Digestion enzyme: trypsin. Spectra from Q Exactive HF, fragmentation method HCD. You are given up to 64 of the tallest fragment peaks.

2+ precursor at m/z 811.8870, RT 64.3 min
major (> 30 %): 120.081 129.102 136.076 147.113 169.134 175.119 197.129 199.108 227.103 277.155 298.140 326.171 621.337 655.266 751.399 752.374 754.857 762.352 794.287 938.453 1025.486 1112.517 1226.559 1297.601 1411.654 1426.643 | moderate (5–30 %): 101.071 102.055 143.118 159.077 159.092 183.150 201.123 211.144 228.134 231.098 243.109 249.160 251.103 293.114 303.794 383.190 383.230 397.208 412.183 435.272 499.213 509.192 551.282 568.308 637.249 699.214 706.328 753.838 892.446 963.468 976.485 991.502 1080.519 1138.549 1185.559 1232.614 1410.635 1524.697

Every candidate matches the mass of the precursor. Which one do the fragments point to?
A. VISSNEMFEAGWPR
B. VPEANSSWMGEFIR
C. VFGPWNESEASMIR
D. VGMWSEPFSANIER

Result: B, VPEANSSWMGEFIR. The number of matched b and y ions is 3 for A, 14 for B, 2 for C and 2 for D.

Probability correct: 99%
Peak annotations: imm(E) at 102.055; imm(F) at 120.081; imm(W) at 159.092; a2 at 169.134; y1 at 175.119; b2 at 197.129; PE-CO internal at 199.108; PE internal at 227.103; PEA internal at 298.140; b3 at 326.171; b4 at 397.208; PEAN internal at 412.183; y3 at 435.272; PEANS internal at 499.213; y5 at 621.337; y6 at 752.374; y13-NH3²⁺ at 753.838; y13²⁺ at 762.352; y7 at 938.453; y8 at 1025.486; y9 at 1112.517; y10 at 1226.559; y11 at 1297.601; y12 at 1426.643